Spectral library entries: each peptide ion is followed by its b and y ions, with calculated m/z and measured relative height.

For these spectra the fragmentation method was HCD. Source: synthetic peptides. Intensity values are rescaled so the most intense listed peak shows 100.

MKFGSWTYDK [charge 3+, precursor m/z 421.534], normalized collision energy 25
147.113 29 y1
213.105 2 y3^2
260.143 11 b2
262.140 37 y2
263.629 14 y4^2
356.669 4 y5^2
369.176 5 b6^2
407.211 5 b3
419.699 2 b7^2
425.203 59 y3
464.233 2 b4
502.230 3 y8^2
526.251 100 y4
551.265 6 b5
566.277 56 y9^2
712.330 12 y5
737.344 5 b6
799.362 6 y6
838.392 6 b7
856.384 28 y7
1003.452 10 y8

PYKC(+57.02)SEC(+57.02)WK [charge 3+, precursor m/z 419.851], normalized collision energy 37
147.113 95 y1
195.113 8 b3^2
261.123 36 b2
333.192 89 y2
493.223 81 y3
499.215 20 y7^2
549.249 10 b4
622.265 20 y4
709.297 61 y5
869.328 100 y6
997.423 10 y7

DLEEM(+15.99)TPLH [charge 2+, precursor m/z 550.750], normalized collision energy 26
156.077 16 y1
229.118 58 b2
269.161 2 y2
307.652 4 y5^2
358.161 18 b3
366.214 41 y3
372.173 3 y6^2
436.695 13 y7^2
467.261 22 y4
487.203 7 b4
493.237 7 y8^2
614.297 30 y5
634.239 3 b5
735.287 3 b6
743.339 62 y6
872.382 100 y7

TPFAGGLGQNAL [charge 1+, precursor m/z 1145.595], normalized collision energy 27
199.108 6 b2
317.182 6 y3
346.176 12 b3
417.213 19 b4
445.241 9 y4
474.235 16 b5
502.262 14 y5
531.256 34 b6
615.346 20 y6
644.340 97 b7
672.367 28 y7
701.362 29 b8
729.389 55 y8
800.426 42 y9
829.420 67 b9
943.463 60 b10
947.495 23 y10
1014.500 100 b11
1044.547 34 y11

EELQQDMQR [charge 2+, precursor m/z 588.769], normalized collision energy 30
175.119 24 y1
259.092 47 b2
303.178 15 y2
403.185 3 y6^2
434.218 29 y3
459.727 10 y7^2
549.245 56 y4
677.304 100 y5
805.362 64 y6
918.446 42 y7

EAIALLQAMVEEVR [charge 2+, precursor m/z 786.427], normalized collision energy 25
175.119 9 y1
201.087 21 b2
274.187 8 y2
314.171 28 b3
385.208 54 b4
403.230 11 y3
498.292 52 b5
532.273 25 y4
537.784 3 y9^2
594.326 2 y10^2
611.376 27 b6
629.845 5 y11^2
631.341 22 y5
686.387 6 y12^2
739.435 10 b7
762.381 43 y6
810.472 13 b8
833.419 64 y7
941.512 6 b9
961.477 100 y8
1040.581 5 b10
1074.561 86 y9
1169.623 2 b11
1187.645 35 y10
1258.682 31 y11
1371.766 2 y12